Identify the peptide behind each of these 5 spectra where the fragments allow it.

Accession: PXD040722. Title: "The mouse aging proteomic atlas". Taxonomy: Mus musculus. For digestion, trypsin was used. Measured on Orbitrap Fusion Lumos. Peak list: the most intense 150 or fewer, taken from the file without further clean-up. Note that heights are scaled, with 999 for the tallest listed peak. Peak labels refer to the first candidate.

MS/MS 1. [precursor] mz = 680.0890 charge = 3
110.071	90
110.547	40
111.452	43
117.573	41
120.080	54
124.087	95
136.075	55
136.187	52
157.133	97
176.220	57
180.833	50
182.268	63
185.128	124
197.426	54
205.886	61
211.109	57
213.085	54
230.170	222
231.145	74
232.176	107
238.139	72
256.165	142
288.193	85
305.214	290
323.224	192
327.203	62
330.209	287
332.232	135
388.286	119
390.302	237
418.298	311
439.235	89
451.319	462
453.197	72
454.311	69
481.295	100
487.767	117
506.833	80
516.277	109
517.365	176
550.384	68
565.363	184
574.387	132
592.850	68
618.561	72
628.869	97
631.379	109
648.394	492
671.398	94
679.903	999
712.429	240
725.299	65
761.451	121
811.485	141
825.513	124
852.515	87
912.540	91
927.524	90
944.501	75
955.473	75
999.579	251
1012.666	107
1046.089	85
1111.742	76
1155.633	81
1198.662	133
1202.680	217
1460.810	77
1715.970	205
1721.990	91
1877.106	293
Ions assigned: 451.319 y1; 1012.666 y3; 506.833 y3++; 761.451 y7++; 418.298 b1; 517.365 b2; 574.387 b3; 927.524 b5; 1155.633 b7; 390.302 a1; 136.075 imm(Y); 305.214 intact tag
Peptide: [TMTpro]-IVGYW[Trp->Kynurenin]VEK[TMTpro]K[TMTpro] (90%)

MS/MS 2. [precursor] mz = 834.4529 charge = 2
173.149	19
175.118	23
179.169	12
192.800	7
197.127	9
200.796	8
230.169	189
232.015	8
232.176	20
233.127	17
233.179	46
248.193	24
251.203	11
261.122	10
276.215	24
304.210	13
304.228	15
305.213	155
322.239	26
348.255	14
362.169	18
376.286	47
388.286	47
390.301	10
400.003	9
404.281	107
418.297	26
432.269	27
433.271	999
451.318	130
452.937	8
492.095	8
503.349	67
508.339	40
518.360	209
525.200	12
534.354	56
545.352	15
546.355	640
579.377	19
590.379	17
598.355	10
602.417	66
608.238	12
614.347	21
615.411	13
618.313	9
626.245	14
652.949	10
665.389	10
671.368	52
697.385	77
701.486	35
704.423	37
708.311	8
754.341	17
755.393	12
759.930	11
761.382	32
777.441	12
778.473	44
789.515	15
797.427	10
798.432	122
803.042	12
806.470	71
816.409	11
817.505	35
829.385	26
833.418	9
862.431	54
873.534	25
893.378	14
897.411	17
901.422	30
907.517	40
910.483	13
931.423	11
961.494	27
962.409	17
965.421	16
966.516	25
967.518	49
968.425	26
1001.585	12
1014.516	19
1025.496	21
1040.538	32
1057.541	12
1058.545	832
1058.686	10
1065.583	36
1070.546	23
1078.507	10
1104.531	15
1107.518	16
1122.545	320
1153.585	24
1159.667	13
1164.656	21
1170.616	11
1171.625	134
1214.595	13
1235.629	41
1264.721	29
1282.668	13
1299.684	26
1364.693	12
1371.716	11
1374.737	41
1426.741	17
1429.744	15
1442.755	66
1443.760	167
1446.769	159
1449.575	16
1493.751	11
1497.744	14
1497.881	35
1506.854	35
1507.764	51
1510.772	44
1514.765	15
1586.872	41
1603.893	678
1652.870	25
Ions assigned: 451.318 y1; 598.355 y2; 761.382 y3; 862.431 y4; 1025.496 y5; 1122.545 y6; 1235.629 y7; 618.313 y7++; 433.271 b1; 546.355 b2; 806.470 b4; 907.517 b5; 1070.546 b6; 534.354 y2-CH4SO; 697.385 y3-CH4SO; 798.432 y4-CH4SO; 961.494 y5-CH4SO; 1058.545 y6-CH4SO; 1104.531 y6-H2O; 1171.625 y7-CH4SO; 1153.585 b7-CH4SO; 518.360 a2; 615.411 a3; 778.473 a4; 362.169 int(PYT); 525.200 int(PYTM[Dioxidation]); 305.213 intact tag
Peptide: [TMTpro]-QIPYTM[Dioxidation]M[Oxidation]K[TMTpro] (90%)

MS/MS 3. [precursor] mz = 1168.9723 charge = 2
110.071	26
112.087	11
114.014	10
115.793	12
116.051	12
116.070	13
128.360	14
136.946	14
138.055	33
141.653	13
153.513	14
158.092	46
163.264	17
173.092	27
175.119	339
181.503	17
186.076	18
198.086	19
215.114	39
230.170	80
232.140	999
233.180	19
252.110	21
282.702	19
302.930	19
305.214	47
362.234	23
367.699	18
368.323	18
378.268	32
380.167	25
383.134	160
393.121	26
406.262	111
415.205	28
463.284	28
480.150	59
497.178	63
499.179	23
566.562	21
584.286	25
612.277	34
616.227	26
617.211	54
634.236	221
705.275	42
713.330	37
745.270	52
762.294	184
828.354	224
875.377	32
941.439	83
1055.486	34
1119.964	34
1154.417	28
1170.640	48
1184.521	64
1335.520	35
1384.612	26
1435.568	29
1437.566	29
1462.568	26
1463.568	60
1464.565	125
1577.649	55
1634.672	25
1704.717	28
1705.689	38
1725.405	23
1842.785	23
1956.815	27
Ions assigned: 175.119 y1; 232.140 y2; 406.262 b1; 463.284 b2; 612.277 b3; 713.330 b4; 828.354 b5; 941.439 b6; 1055.486 b7; 1184.521 b8; 1335.520 b9; 1464.565 b10; 1577.649 b11; 1634.672 b12; 1705.689 b13; 1842.785 b14; 1956.815 b15; 158.092 y1-NH3; 215.114 y2-NH3; 378.268 a1; 584.286 a3; 252.110 int(HN); 380.167 int(GAHN); 110.071 imm(H); 112.087 imm(R-NH3); 305.214 intact tag
Peptide: [+304.2071]-TGC[+45.9877]TDINEC[+47.9847]EIGAHNC[+45.9877]GR (40%)

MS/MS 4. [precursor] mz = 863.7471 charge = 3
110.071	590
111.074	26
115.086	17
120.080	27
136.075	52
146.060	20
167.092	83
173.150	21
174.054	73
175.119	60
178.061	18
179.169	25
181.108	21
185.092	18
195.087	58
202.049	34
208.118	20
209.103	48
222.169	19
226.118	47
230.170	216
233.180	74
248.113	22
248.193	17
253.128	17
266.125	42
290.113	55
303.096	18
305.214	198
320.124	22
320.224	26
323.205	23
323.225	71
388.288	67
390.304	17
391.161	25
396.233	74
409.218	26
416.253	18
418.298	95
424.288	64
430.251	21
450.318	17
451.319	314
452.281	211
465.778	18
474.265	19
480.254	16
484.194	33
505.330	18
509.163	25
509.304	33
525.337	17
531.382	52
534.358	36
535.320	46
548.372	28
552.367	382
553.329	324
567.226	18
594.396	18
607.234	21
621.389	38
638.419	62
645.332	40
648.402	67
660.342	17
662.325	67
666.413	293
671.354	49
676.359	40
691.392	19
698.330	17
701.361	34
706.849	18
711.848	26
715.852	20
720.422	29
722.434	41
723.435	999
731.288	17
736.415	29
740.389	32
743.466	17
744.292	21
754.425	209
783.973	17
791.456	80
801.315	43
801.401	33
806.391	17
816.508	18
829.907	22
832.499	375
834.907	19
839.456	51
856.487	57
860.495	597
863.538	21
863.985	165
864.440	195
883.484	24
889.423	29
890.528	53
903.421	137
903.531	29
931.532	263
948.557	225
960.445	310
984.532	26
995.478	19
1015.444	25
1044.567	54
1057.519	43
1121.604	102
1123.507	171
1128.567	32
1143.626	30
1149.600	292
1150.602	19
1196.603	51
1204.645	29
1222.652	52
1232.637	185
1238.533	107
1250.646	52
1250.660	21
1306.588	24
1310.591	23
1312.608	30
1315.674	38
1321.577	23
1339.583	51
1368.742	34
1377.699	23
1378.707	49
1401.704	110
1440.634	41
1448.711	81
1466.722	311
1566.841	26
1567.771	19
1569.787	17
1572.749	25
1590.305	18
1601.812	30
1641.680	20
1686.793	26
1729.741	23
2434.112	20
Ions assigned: 451.319 y1; 552.367 y2; 754.425 y4; 903.421 y5; 960.445 y6; 1123.507 y7; 1238.533 y8; 1339.583 y9; 1440.634 y10; 1729.741 y12; 452.281 b1; 553.329 b2; 666.413 b3; 723.435 b4; 860.495 b5; 931.532 b6; 1149.600 b7; 1250.646 b8; 1466.722 b10; 1686.793 b12; 534.358 y2-H2O; 736.415 y4-H2O; 1321.577 y9-H2O; 1641.680 y11-NH3; 535.320 b2-H2O; 648.402 b3-H2O; 1232.637 b8-H2O; 1448.711 b10-H2O; 806.391 b11-H2O++; 834.907 b12-H2O++; 424.288 a1; 525.337 a2; 638.419 a3; 832.499 a5; 903.531 a6; 1121.604 a7; 1222.652 a8; 167.092 int(GH-CO); 181.108 int(HA-CO); 195.087 int(GH); 209.103 int(HA); 266.125 int(GHA); 290.113 int(AW[+31.9898]); 320.124 int(W[+31.9898]T); 391.161 int(AW[+31.9898]T); 409.218 int(TIGH); 484.194 int(GHAW[+31.9898]); 110.071 imm(H); 120.080 imm(F); 136.075 imm(Y); 305.214 intact tag; 111.074 imm(H) isotope; 1150.602 b7 isotope
Peptide: [+304.2071]-FTIGHAW[+31.9898]TTDYGC[+45.9877]SDTK[+304.2071] (40%)

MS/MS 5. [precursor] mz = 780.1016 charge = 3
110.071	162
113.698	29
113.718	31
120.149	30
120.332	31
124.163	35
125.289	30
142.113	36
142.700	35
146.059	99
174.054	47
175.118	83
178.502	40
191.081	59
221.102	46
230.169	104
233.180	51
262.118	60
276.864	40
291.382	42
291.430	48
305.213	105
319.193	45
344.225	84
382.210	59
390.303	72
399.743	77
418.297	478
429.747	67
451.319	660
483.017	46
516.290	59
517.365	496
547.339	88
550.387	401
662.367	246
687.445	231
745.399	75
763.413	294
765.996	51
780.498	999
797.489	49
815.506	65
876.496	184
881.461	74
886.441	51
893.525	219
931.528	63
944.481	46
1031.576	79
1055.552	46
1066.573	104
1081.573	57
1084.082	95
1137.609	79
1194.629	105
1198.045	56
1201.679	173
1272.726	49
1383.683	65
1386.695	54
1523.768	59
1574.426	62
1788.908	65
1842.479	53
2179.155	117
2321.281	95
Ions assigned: 451.319 y1; 550.387 y2; 687.445 y3; 344.225 y3++; 815.506 y4; 1031.576 y6; 516.290 y6++; 1201.679 y8; 1272.726 y9; 418.297 b1; 547.339 b2; 662.367 b3; 763.413 b4; 876.496 b5; 1066.573 b6; 1137.609 b7; 1194.629 b8; 1788.908 b13; 944.481 b14++; 797.489 y4-H2O; 399.743 y4-NH3++; 745.399 b4-H2O; 886.441 b13-NH3++; 390.303 a1; 262.118 int(W[Trp->Kynurenin]A); 110.071 imm(H); 305.213 intact tag
Peptide: [TMTpro]-LEDTLW[Trp->Kynurenin]AGLTDQHVK[TMTpro] (90%)